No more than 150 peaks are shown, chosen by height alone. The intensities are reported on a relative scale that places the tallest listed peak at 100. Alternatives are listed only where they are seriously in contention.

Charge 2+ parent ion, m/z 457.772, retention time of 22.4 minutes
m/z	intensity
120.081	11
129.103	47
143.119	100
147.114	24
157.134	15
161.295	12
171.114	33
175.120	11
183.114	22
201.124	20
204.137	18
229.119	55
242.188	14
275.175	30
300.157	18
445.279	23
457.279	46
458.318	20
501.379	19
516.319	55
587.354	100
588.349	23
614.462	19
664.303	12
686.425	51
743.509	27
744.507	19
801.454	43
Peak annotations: 147.11 (y1+ +K), 204.14 (y2+ +G), 275.18 (y3+ +A), 445.28 (y5+ +GI), 516.32 (y6+ +A), 587.35 (y7+ +A), 686.43 (y8+ +V), 801.45 (y9+ +D), 229.12 (b2+ +LD), 129.10 (y1-H2O+), 201.12 (a2+), 143.12 (int. VA-CO), 171.11 (int. VA)
Plausible peptides:
1. LDVAAGIAGK [firm]
Modified residues: none | Molecular formula: C40H71N11O13 | Calculated mass: 913.5233 Da | Intensity explained: 67% | Bond coverage: 8 of 9 | Order taken from the database: G6-I7

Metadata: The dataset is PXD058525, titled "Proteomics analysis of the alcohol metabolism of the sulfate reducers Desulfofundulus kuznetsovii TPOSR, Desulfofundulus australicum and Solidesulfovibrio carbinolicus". Sample conditions: material: cells; genotype: wild type; treatment: electron donor: methanol; dose: 20 mM; medium: sulfate basal medium with cobalt and vitamin B12; time: mid-exponential phase. The digestion used trypsin. Instrument and fragmentation method: Orbitrap Exploris 480, HCD.